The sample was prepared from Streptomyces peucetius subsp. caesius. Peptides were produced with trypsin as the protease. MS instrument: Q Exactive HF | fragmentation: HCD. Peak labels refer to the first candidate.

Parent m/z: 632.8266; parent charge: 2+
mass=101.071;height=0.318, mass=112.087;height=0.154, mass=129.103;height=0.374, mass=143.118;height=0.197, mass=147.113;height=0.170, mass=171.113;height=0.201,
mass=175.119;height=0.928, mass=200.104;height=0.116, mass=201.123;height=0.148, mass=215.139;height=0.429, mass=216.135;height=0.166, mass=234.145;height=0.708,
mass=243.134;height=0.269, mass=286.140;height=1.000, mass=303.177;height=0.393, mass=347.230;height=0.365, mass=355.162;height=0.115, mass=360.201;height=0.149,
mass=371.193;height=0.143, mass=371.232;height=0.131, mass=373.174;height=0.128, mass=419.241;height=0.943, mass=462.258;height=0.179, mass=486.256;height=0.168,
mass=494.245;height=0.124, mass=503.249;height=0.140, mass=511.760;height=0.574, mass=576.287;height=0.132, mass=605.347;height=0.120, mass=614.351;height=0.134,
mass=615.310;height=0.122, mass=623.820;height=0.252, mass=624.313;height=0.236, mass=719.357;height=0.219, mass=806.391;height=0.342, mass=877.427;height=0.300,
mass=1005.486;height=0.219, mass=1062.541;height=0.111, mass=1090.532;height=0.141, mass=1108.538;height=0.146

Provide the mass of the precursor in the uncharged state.
Subtract 1.00728 from the m/z and multiply the result by 2: 1263.639 Da.

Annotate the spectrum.
y1: 175.119
y2: 303.177
y3: 360.201
y9^2: 511.760
y10^2: 576.287
b2: 243.134
b3: 371.193
b10: 1090.532
y6-NH3: 719.357
y7-NH3: 806.391
y8-NH3: 877.427
y9-NH3: 1005.486
y9-NH3^2: 503.249
a2: 215.139
a10: 1062.541
parent-H2O^2: 623.820
parent-NH3^2: 624.313
internal QA: 200.104
immonium Q: 101.071
immonium R-NH3: 112.087

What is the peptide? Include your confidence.
LEQASGYRGQR
Certainty: 99%

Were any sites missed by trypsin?
1, on the C-terminal side of R8.

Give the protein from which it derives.
Large ribosomal subunit protein bL20 (rplT, A0ABY6I2H7), residues 18 to 28.